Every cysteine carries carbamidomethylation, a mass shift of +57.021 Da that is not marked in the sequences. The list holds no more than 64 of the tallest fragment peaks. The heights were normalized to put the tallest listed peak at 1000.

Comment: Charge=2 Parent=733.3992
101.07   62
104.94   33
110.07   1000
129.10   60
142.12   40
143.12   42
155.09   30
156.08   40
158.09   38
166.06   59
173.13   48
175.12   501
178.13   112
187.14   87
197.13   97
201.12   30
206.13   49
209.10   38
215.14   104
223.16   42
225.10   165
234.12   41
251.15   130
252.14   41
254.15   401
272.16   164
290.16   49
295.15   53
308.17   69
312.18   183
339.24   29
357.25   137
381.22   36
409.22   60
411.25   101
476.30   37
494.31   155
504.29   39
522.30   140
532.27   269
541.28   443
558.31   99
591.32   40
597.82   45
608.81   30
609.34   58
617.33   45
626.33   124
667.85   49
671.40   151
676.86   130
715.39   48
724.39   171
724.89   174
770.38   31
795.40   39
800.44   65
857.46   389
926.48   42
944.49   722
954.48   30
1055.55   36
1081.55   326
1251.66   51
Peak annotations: 175.12 (y1 +R), 312.18 (y2 +H), 411.25 (y3 +V), 558.31 (y4 +F), 671.40 (y5 +L), 800.44 (y6 +E), 857.46 (y7 +G), 944.49 (y8 +S), 1081.55 (y9 +H), 541.28 (y9++), 597.82 (y10++ +L), 1251.66 (y11 +G), 626.33 (y11++), 676.86 (y12++ +T), 215.14 (b2 +LT), 272.16 (b3 +G), 522.30 (b5 +LH), 609.34 (b6 +S), 795.40 (b8 +GE), 1055.55 (b10 +LF), 158.09 (y1-NH3), 295.15 (y2-NH3), 926.48 (y8-H2O), 532.27 (y9-H2O++), 617.33 (y11-H2O++), 667.85 (y12-H2O++), 197.13 (b2-H2O), 254.15 (b3-H2O), 504.29 (b5-H2O), 591.32 (b6-H2O), 187.14 (a2), 494.31 (a5), 724.39 (parent-H2O++), 223.16 (int LH-CO), 225.10 (int HS), 251.15 (int LH), 308.17 (int GLH), 409.22 (int TGLH), 110.07 (immonium H), 724.89 (parent-H2O++ isotope)
Candidate peptides: {"LTGLHSGELFVHR": 0.99}
Modifications: none
Formula: C66H104N20O18
Theoretical neutral mass: 1464.7837 Da
Precursor error: +0.1 ppm
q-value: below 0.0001
Protein's organism: Aliivibrio salmonicida
Neutral mass: 1464.784 Da

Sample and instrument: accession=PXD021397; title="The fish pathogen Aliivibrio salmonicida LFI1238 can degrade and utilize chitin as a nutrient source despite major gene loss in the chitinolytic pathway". This one is from Aliivibrio salmonicida LFI1238. Sample details: strain: LFI1238; medium: minimal medium with 1% beta-chitin as sole carbon source; time: mid-exponential phase. Enzymatic digestion was performed using trypsin. MS instrument: Q Exactive | fragmentation: HCD.